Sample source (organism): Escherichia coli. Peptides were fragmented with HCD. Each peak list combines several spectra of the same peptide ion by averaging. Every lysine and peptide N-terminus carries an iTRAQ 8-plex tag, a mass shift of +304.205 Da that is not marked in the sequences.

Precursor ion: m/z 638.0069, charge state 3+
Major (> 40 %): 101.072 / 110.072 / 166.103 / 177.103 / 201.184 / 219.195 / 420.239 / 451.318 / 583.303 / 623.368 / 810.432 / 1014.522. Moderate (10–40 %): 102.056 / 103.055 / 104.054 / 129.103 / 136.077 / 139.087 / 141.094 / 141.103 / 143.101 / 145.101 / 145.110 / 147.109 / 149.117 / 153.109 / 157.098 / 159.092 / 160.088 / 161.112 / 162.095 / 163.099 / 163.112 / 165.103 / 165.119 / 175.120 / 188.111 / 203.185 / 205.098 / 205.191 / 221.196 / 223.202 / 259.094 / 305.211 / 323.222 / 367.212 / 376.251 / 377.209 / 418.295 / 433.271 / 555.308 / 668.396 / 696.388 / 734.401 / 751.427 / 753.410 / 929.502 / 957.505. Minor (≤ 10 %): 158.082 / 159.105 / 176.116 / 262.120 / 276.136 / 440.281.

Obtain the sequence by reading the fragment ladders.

Given a precursor m/z of 638.0069 and a charge of 3+, the neutral mass equals 1910.999 Da.

y ions: C-terminus first, starting mass water plus a proton (19.018):
y1 451.318: +432.300 = K(+304.21)
y3 623.368: +172.050 = a gap, perhaps D + G
y4 751.427: +128.059 = Q
MH+ exceeds the last y ion by 1160.58, corresponding to unidentified residues

b ions read from the N-terminal end; the starting point is a proton (1.007):
b1 420.239: +419.232 = D with the terminal +304.21
b2 583.303: +163.064 = Y
b3 696.388: +113.085 = L/I
b4 753.410: +57.022 = G
b5 810.432: +57.022 = G
b6 957.505: +147.073 = F
b7 1014.522: +57.017 = G

b 1014.522 plus y 751.427 differs from the neutral mass plus two protons by 147.06 = F

What the steps support is DYLGGFGFQ[172.050]K; they leave the rest open. L stands for leucine or isoleucine, which have the same mass.

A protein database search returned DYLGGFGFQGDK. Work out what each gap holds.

172.050 Da is GD, whose residues add up to 172.048.
Peptide mass: 1910.999 Da (calculated).

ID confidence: 99%
Marked peaks:
451.318 → y1+ +K
623.368 → y3+ +GD
751.427 → y4+ +Q
420.239 → b1+ +D
583.303 → b2+ +Y
696.388 → b3+ +L
753.410 → b4+ +G
810.432 → b5+ +G
957.505 → b6+ +F
1014.522 → b7+ +G
734.401 → y4-NH3+
367.212 → y4-H2O++
555.308 → a2+
668.396 → a3+
929.502 → a6+
262.120 → int GGF
101.072 → imm. Q
136.077 → imm. Y
305.211 → cleaved tag